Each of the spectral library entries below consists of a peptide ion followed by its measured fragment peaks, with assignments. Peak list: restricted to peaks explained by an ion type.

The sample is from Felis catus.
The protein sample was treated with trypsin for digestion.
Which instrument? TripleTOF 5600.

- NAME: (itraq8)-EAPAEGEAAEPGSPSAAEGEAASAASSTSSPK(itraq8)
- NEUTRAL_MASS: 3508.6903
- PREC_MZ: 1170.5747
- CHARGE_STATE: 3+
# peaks
> (242.11, 4) [int PGS]
> (258.11, 3) [int AEG]
> (327.16, 4) [int PSAA]
> (434.25, 19) [b1]
> (451.32, 5) [y1]
> (505.29, 29) [b2]
> (548.37, 43) [y2]
> (635.41, 5) [y3]
> (673.38, 5) [b4]
> (722.43, 8) [y4]
> (802.43, 8) [b5]
> (823.48, 5) [y5]
> (859.44, 5) [b6]
> (910.52, 7) [y6]
> (988.48, 12) [b7]
> (997.56, 12) [y7]
> (1059.53, 10) [b8]
> (1068.57, 8) [y8]
> (1130.56, 18) [b9]
> (1139.61, 5) [y9]
> (1226.66, 9) [y10]
> (1231.61, 6) [a10]
> (1259.60, 100) [b10]
> (1261.60, 3) [y25++]
> (1297.68, 5) [y11]
> (1482.67, 6) [b13-H2O]
END
Conf.: 99%

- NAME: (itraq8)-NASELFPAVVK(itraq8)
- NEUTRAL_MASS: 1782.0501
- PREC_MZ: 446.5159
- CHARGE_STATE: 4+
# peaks
> (268.16, 8) [int PAV]
> (305.21, 17) [whole tag]
> (419.25, 29) [b1]
> (451.31, 100) [y1]
> (490.29, 9) [b2]
> (559.31, 17) [b3-H2O]
> (577.33, 10) [b3]
> (678.37, 14) [a4]
> (689.33, 9) [b4-NH3]
> (706.37, 47) [b4]
> (720.50, 8) [y4]
> (819.46, 14) [b5]
> (966.50, 7) [b6]
END
Conf.: 99%

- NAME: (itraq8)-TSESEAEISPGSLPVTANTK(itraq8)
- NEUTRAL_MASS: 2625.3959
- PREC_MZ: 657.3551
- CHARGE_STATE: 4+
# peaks
> (224.10, 52) [int SPG-H2O]
> (242.11, 71) [int SPG]
> (406.26, 35) [b1]
> (451.31, 92) [y1]
> (552.37, 49) [y2]
> (594.34, 23) [a3]
> (622.33, 37) [b3]
> (649.38, 32) [y3-NH3]
> (666.42, 52) [y3]
> (691.37, 28) [b4-H2O]
> (838.41, 100) [b5]
> (838.51, 30) [y5]
> (881.45, 25) [a6]
> (909.44, 31) [b6]
> (1038.49, 89) [b7]
> (1151.57, 34) [b8]
END
Conf.: 99%

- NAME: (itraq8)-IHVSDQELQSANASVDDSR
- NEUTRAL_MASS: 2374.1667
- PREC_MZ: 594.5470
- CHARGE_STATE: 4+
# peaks
> (110.07, 60) [H immonium]
> (158.09, 22) [y1-NH3]
> (175.12, 28) [y1]
> (262.15, 100) [y2]
> (305.21, 57) [whole tag]
> (362.23, 30) [b4-H2O++]
> (377.17, 20) [y3]
> (418.30, 50) [b1]
> (527.36, 17) [a2]
> (555.36, 44) [b2]
> (591.27, 25) [y5]
> (678.31, 19) [y6]
> (856.48, 38) [b5]
> (984.55, 17) [b6]
> (1113.59, 46) [b7]
END
Conf.: 99%

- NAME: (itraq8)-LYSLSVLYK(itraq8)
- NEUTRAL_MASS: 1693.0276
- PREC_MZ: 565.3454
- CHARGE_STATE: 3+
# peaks
> (136.08, 67) [Y immonium]
> (173.13, 7) [int SL-CO]
> (201.12, 7) [int SL]
> (305.21, 34) [whole tag]
> (390.30, 12) [a1]
> (418.29, 100) [b1]
> (451.32, 73) [y1]
> (553.36, 12) [a2]
> (581.36, 39) [b2]
> (614.38, 31) [y2]
> (650.38, 37) [b3-H2O]
> (668.39, 33) [b3]
> (727.46, 13) [y3]
> (753.48, 10) [a4]
> (763.47, 13) [b4-H2O]
> (781.48, 18) [b4]
> (850.48, 58) [b5-H2O]
> (868.52, 21) [b5]
> (913.57, 7) [y5]
> (949.58, 11) [b6-H2O]
> (967.57, 9) [b6]
END
Conf.: 99%